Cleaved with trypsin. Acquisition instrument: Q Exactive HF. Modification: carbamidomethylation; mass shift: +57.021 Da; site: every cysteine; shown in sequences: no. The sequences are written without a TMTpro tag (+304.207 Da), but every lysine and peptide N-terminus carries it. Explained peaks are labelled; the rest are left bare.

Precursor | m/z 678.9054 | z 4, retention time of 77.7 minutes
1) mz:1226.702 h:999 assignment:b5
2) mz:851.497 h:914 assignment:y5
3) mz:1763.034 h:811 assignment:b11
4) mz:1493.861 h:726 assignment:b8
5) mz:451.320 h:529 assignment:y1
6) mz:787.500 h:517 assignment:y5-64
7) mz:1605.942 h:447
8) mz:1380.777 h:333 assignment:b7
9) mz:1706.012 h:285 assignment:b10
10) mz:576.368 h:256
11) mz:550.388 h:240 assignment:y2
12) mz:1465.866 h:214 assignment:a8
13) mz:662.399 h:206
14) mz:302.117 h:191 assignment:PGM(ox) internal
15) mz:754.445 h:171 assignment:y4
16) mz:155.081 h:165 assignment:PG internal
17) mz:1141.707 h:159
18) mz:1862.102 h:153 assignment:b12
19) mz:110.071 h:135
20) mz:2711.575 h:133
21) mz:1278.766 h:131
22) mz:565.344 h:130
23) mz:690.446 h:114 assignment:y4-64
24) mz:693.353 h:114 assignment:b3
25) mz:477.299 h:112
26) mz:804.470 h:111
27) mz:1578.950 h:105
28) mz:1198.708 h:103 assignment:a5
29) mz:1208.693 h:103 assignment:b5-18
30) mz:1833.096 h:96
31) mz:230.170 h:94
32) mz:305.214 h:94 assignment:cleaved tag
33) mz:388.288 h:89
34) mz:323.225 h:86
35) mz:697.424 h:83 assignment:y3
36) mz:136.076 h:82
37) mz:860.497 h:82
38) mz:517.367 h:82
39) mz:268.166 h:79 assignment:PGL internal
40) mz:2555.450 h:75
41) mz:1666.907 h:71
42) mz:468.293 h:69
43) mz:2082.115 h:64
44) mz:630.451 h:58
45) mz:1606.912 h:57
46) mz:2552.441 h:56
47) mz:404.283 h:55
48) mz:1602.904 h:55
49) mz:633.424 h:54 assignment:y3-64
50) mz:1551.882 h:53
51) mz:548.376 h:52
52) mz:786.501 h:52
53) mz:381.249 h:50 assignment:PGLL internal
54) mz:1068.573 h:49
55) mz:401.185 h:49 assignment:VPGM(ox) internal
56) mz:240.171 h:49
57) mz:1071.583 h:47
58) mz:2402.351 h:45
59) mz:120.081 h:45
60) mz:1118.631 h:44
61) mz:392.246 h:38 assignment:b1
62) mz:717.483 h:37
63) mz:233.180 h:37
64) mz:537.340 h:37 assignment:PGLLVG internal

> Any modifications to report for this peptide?
Yes, this peptide carries oxidation on M15.

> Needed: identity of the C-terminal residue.
That is lysine (K).

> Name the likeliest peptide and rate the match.
SWDTKPGLLVGVPGM(ox)VK, almost certain

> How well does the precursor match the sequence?
+2.2 ppm, based on a calculated m/z of 678.9039.